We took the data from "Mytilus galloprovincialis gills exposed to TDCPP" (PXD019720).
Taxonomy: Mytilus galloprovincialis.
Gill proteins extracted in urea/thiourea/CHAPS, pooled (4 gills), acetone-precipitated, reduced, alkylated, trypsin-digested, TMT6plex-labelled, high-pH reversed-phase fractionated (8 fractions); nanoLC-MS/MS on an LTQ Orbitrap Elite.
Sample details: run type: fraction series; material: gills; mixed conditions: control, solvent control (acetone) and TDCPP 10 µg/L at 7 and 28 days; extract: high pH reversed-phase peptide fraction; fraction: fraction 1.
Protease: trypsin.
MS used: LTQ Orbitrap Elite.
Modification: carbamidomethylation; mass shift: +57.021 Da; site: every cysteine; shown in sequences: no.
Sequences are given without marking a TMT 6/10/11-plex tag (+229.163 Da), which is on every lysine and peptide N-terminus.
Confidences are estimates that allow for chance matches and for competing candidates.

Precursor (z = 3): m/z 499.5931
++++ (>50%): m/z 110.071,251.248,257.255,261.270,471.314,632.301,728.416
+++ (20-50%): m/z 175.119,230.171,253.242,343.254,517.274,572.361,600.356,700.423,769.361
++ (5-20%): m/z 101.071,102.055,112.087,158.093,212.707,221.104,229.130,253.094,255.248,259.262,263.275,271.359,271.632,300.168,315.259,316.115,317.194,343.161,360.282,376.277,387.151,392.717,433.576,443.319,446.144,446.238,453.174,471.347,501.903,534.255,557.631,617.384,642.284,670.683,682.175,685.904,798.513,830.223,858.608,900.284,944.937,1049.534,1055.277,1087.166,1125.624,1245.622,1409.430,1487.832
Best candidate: LQEQHDAEAAR (high)
Error: -0.5 ppm
Matched intensity: 61%
Cleavages seen: 9 of 10
Protein match: Selenoprotein S (MGAL_10B060751, A0A8B6DUZ4)
Protein positions: 95-105
Species: Mytilus galloprovincialis
Stretches of unproven order: none
Explained peaks: {"Q immonium": 101.071, "E immonium": 102.055, "H immonium": 110.071, "R-NH3 immonium": 112.087, "y1-NH3": 158.093, "y1": 175.119, "y2-NH3": 229.130, "cleaved tag": 230.171, "HD internal": 253.094, "y3-NH3": 300.168, "a1": 315.259, "DAE internal": 316.115, "y3": 317.194, "AEAA internal": 343.161, "b1": 343.254, "DAEA internal": 387.151, "a2": 443.319, "y4": 446.238, "HDAE internal": 453.174, "b2": 471.314, "y5": 517.274, "a3": 572.361, "b3": 600.356, "y6": 632.301, "a4": 700.423, "b4": 728.416, "y7": 769.361}